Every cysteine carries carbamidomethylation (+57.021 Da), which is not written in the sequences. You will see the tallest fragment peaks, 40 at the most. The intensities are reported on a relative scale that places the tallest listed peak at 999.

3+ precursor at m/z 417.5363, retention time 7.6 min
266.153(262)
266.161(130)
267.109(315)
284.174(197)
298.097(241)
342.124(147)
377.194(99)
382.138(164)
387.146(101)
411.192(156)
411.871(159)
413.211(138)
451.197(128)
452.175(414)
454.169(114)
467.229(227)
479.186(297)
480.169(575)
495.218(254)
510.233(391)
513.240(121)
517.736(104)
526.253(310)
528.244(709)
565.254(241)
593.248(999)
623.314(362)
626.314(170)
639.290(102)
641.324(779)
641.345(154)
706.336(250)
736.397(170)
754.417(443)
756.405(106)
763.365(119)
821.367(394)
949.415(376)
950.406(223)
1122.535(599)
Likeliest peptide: QACHLLDEHK (prob. 0.99)
Modifications: only the fixed ones | Theoretical neutral mass: 1249.5874 Da | Error: -0.2 ppm | Share of listed intensity explained: 78% | Order not fixed by the main ion series: C3-H4, H9-K10
Fragment annotation:
266.153(262) "?"
266.161(130) "y2-H2O"
267.109(315) "internal EH"
284.174(197) "y2"
298.097(241) "internal CH"
342.124(147) "b3-H2O"
377.194(99) "?"
382.138(164) "internal DEH"
387.146(101) "?"
411.192(156) "b7-NH3²⁺"
411.871(159) "?"
413.211(138) "y3"
451.197(128) "?"
452.175(414) "?"
454.169(114) "?"
467.229(227) "?"
479.186(297) "b4-H2O"
480.169(575) "b4-NH3"
495.218(254) "internal LDEH"
510.233(391) "y4-H2O"
513.240(121) "?"
517.736(104) "y8-NH3²⁺"
526.253(310) "y8²⁺"
528.244(709) "y4"
565.254(241) "?"
593.248(999) "b5-NH3"
623.314(362) "y5-H2O"
626.314(170) "?"
639.290(102) "?"
641.324(779) "y5"
641.345(154) "?"
706.336(250) "b6-NH3"
736.397(170) "y6-H2O"
754.417(443) "y6"
756.405(106) "?"
763.365(119) "?"
821.367(394) "b7-NH3"
949.415(376) "b8-H2O"
950.406(223) "b8-NH3"
1122.535(599) "y9"

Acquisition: The biological material was derived from Adineta vaga. Sample details: material: whole animal soluble protein extract. Enzyme: trypsin. The instrument in this experiment was timsTOF Pro.